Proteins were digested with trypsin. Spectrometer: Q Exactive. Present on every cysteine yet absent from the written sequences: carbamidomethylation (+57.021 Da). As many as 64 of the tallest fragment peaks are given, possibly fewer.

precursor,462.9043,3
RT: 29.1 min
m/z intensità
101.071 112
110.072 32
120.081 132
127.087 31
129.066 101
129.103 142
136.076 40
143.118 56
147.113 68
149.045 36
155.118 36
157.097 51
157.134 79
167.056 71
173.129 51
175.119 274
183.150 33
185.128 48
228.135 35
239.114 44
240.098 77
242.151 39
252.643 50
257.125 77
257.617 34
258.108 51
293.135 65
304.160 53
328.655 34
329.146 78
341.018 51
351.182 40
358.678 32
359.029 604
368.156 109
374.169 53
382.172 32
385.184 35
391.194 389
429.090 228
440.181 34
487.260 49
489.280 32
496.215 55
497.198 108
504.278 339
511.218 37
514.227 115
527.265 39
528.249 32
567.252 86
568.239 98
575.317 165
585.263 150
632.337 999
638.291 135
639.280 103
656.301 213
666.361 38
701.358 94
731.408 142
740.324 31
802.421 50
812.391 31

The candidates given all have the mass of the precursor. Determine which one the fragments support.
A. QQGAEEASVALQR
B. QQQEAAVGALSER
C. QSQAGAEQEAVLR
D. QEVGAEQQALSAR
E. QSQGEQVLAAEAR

B, namely QQQEAAVGALSER. b and y ions that find a matching peak: 4 for A, 14 for B, 1 for C, 3 for D and 1 for E.

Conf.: very high, 99%
Peaks accounted for:
* 101.071 = a1
* 129.066 = internal GA
* 129.103 = internal VG-CO
* 157.097 = internal VG
* 157.134 = internal AL-CO
* 175.119 = y1
* 185.128 = internal AL
* 228.135 = internal AVG
* 239.114 = b2-H2O
* 240.098 = b2-NH3
* 242.151 = internal AAV
* 252.643 = y4++
* 257.125 = b2
* 258.108 = internal QE
* 304.160 = y2
* 329.146 = internal QEA
* 368.156 = b3-NH3
* 374.169 = y3-NH3
* 385.184 = b3
* 391.194 = y3
* 496.215 = b4-H2O
* 497.198 = b4-NH3
* 504.278 = y4
* 514.227 = b4
* 567.252 = b5-H2O
* 568.239 = b5-NH3
* 575.317 = y5
* 585.263 = b5
* 632.337 = y6
* 638.291 = b6-H2O
* 639.280 = b6-NH3
* 656.301 = b6
* 731.408 = y7
* 812.391 = b8